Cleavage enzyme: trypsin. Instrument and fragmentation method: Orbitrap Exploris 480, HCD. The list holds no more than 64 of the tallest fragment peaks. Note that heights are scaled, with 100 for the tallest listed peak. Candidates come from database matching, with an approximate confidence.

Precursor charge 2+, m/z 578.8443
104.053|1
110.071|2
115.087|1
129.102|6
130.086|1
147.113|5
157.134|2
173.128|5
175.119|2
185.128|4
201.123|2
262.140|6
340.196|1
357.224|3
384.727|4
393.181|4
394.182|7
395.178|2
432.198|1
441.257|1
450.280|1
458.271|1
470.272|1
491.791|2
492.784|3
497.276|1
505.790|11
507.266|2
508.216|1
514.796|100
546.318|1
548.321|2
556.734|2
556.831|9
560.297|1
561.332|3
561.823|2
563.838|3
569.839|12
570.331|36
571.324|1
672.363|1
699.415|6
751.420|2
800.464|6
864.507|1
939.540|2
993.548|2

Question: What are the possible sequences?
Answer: SLRTPGRLEK
ID confidence: firm

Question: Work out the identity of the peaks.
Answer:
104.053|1 n/a
110.071|2 n/a
115.087|1 n/a
129.102|6 y1-H2O
130.086|1 y1-NH3
147.113|5 y1
157.134|2 n/a
173.128|5 a2
175.119|2 n/a
185.128|4 n/a
201.123|2 b2
262.140|6 n/a
340.196|1 b3-NH3
357.224|3 b3
384.727|4 b7 2+
393.181|4 n/a
394.182|7 n/a
395.178|2 n/a
432.198|1 n/a
441.257|1 n/a
450.280|1 n/a
458.271|1 b4
470.272|1 y8-NH3 2+
491.791|2 n/a
492.784|3 n/a
497.276|1 b9-NH3 2+
505.790|11 b9 2+
507.266|2 n/a
508.216|1 n/a
514.796|100 n/a
546.318|1 n/a
548.321|2 n/a
556.734|2 n/a
556.831|9 n/a
560.297|1 n/a
561.332|3 n/a
561.823|2 n/a
563.838|3 n/a
569.839|12 precursor-H2O 2+
570.331|36 precursor-NH3 2+
571.324|1 n/a
672.363|1 n/a
699.415|6 y6
751.420|2 b7-NH3
800.464|6 y7
864.507|1 b8-NH3
939.540|2 y8-NH3
993.548|2 b9-NH3

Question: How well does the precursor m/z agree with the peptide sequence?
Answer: Against the calculated m/z of 578.8435, the error is +1.4 ppm.

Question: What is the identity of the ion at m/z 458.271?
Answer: That's b4 at m/z 458.271, in other words the first 4 residues (SLRT), charge 1+.